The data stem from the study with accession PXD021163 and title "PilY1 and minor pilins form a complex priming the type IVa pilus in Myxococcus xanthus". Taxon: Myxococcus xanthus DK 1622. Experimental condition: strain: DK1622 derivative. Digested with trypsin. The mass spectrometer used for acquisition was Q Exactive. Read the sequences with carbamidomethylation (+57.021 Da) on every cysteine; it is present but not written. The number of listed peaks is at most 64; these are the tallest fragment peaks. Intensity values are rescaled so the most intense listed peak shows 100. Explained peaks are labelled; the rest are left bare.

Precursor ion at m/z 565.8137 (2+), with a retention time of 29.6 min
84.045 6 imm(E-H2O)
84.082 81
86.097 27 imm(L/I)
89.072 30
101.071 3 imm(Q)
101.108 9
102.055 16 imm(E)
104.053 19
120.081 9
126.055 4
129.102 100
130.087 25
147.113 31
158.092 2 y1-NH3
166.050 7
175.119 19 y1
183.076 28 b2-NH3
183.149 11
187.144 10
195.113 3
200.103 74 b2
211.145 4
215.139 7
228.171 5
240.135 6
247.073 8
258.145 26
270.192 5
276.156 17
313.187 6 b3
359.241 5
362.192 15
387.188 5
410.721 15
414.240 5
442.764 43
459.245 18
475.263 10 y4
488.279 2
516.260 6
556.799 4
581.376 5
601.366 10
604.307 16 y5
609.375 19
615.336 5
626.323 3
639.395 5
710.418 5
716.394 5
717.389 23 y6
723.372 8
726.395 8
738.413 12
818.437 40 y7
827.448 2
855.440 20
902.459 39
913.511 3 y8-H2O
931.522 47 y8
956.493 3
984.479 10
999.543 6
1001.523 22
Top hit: AQLTLEQTAR
Estimated confidence: 0.99
PTMs: none
Chemical formula: C47H83N15O17
Precursor mass error: +3.3 ppm
Matched intensity: 31%
Bond coverage: 6 of 9
Protein: Outer membrane efflux protein (MXAN_4176, Q1D4S2)
Location: 347-356
Residues the ladder does not order: A1-Q2, Q7-A9